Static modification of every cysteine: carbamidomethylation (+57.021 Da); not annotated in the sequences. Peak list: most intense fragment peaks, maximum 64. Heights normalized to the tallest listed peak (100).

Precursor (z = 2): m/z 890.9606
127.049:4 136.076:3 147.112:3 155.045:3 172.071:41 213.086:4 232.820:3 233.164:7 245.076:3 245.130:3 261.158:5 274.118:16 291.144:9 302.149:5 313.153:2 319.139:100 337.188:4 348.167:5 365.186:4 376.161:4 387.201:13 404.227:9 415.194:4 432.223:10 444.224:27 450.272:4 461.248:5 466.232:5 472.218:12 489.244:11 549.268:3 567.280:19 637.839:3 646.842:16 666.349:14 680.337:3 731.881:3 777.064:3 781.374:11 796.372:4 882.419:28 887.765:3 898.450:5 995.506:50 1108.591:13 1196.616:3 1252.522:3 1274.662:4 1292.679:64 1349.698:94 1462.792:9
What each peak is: [(147.112, "y(1) +K"), (365.186, "y(3) +SM"), (466.232, "y(4) +T"), (567.280, "y(5) +T"), (666.349, "y(6) +V"), (781.374, "y(7) +D"), (882.419, "y(8) +T"), (995.506, "y(9) +L"), (1108.591, "y(10) +I"), (1292.679, "y(12) +PS"), (646.842, "y(12)^2+"), (1349.698, "y(13) +G"), (1462.792, "y(14) +L"), (172.071, "b(2) +GN"), (319.139, "b(3) +F"), (432.223, "b(4) +L"), (489.244, "b(5) +G"), (549.268, "y(5)-H2O"), (1274.662, "y(12)-H2O"), (637.839, "y(12)-H2O^2+"), (155.045, "b(2)-NH3"), (415.194, "b(4)-NH3"), (472.218, "b(5)-NH3"), (291.144, "a(3)"), (404.227, "a(4)"), (461.248, "a(5)"), (233.164, "internal FL-CO"), (261.158, "internal FL")]
Assignment: GNFLGPSILTDVTTSMK
Reliability: near certain
Chemical formula: C78H129N19O26S | Calculated mass: 1779.9077 Da | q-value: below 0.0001 | Protein match: Probable methylmalonate-semialdehyde/malonate-semialdehyde dehydrogenase [acylating], mitochondrial (NEZAVI_LOCUS867, A0A9P0H1Z5) | Taxon: Nezara viridula | Neutral mass: 1779.907 Da

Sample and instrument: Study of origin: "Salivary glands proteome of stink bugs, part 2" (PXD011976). The sample is from Nezara viridula. Sample details: material: salivary glands; sex and stage: mature female; extract: soluble protein extract, trypsin digest. The peptides come from proteins digested with trypsin. Spectra from Q Exactive Plus.